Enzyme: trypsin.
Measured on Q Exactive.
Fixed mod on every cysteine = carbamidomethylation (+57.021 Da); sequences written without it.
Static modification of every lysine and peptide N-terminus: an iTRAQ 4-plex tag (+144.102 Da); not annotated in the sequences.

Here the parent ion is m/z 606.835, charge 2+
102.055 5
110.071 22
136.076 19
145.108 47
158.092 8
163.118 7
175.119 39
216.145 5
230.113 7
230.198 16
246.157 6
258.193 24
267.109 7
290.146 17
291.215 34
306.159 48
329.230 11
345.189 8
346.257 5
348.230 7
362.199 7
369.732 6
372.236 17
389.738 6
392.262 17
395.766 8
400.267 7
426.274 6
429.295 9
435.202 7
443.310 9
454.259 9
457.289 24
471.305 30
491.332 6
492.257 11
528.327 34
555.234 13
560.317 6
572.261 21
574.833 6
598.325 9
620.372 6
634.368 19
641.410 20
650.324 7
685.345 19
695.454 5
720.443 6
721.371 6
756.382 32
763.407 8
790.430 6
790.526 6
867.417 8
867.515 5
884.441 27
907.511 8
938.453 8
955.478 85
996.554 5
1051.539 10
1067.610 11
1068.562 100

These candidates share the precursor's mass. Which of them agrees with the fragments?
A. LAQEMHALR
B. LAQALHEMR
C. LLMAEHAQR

B, namely LAQALHEMR. Matched b and y ions per candidate: 7 for A, 16 for B and 3 for C.

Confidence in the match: confident
Peak annotations:
m/z 102.055: immonium E
m/z 110.071: immonium H
m/z 145.108: whole tag
m/z 158.092: y1-NH3+
m/z 175.119: y1+
m/z 230.198: a1+
m/z 258.193: b1+
m/z 267.109: int HE
m/z 306.159: y2+
m/z 329.230: b2+
m/z 389.738: b6++
m/z 429.295: a3+
m/z 435.202: y3+
m/z 454.259: b7++
m/z 457.289: b3+
m/z 528.327: b4+
m/z 555.234: y4-NH3+
m/z 572.261: y4+
m/z 598.325: precursor-NH3++
m/z 641.410: b5+
m/z 685.345: y5+
m/z 756.382: y6+
m/z 867.417: y7-NH3+
m/z 884.441: y7+
m/z 907.511: b7+
m/z 938.453: y8-NH3+
m/z 955.478: y8+